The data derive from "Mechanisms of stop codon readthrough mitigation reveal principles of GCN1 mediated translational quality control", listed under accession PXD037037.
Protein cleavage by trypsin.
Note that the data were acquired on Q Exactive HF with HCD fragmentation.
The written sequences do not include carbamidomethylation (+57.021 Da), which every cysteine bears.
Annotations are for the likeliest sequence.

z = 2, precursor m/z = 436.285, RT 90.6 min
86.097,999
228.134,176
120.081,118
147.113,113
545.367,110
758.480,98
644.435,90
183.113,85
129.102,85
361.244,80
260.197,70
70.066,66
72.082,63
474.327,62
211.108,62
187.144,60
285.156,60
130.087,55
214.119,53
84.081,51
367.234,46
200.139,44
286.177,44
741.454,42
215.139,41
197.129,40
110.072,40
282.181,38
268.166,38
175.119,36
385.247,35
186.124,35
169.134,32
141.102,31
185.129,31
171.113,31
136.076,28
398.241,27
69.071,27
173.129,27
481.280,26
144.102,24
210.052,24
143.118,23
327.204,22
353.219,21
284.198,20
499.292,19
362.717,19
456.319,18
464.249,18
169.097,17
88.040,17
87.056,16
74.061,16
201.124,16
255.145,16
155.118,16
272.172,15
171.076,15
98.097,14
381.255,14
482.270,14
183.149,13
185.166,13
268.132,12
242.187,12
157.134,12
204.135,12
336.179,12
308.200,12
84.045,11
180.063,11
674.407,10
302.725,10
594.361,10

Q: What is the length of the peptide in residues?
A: Length: 8 residues.

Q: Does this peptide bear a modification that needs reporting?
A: The answer is no.

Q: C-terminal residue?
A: Lysine [K].

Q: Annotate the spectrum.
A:
m/z 72.082: V immonium
m/z 74.061: T immonium
m/z 84.081: K-NH3 immonium
m/z 86.097: L/I immonium
m/z 87.056: N immonium
m/z 129.102: y1-H2O
m/z 130.087: y1-NH3
m/z 143.118: internal VA-CO
m/z 147.113: y1
m/z 157.134: internal AL-CO
m/z 171.113: internal VA
m/z 185.129: internal AL
m/z 186.124: internal NV-CO
m/z 187.144: internal LT-CO
m/z 197.129: internal LT-H2O
m/z 200.139: a2
m/z 211.108: b2-NH3
m/z 214.119: internal NV
m/z 215.139: internal LT
m/z 228.134: b2
m/z 242.187: y2-H2O
m/z 260.197: y2
m/z 268.166: internal ALT-H2O
m/z 284.198: internal VAL
m/z 285.156: internal NVA
m/z 286.177: internal ALT
m/z 327.204: b3
m/z 361.244: y3
m/z 385.247: internal VALT
m/z 398.241: b4
m/z 456.319: y4-H2O
m/z 474.327: y4
m/z 545.367: y5
m/z 594.361: b6-H2O
m/z 644.435: y6
m/z 741.454: y7-NH3
m/z 758.480: y7

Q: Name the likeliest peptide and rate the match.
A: INVALTIK (almost certain, 99%)

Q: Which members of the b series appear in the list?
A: b2, b3 and b4.